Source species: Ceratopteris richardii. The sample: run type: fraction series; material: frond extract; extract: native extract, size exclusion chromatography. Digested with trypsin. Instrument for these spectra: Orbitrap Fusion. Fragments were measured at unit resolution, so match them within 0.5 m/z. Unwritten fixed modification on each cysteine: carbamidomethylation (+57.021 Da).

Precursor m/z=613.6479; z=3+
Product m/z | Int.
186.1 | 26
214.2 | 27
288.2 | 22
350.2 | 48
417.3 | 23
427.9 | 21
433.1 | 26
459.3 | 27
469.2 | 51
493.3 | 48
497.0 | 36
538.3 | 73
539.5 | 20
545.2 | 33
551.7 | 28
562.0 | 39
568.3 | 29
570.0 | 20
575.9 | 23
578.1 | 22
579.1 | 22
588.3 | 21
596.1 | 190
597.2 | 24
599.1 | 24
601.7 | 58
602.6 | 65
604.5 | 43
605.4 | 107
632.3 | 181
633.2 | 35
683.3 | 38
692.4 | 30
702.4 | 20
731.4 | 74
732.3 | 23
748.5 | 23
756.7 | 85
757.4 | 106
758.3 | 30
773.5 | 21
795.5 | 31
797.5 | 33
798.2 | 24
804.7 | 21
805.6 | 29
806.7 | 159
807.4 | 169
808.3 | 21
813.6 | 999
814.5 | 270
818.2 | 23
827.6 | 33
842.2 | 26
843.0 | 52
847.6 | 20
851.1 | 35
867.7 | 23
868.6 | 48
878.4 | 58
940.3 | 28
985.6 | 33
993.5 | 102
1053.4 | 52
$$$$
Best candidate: NVLENHFPGEEEVVVK
Posterior probability: 0.90
Other possibilities: none found
Modifications: none; Chemical formula: C82H127N21O27; Bond coverage: 6 of 15; Source protein: Succinate--CoA ligase [ADP-forming] subunit beta, mitochondrial (KP509_13G077600, A0A8T2TJ41); Residues: 61-76; Measured neutral mass: 1837.922 Da; Order taken from the database: N1-V2, N5-F7, P8-E10, E11-V14, V15-K16
Fragment matches: 702.4: y6; 985.6: y9; 493.3: y9++; 692.4: y12++; 756.7: y13++; 813.6: y14++; 214.2: b2; 797.5: b14++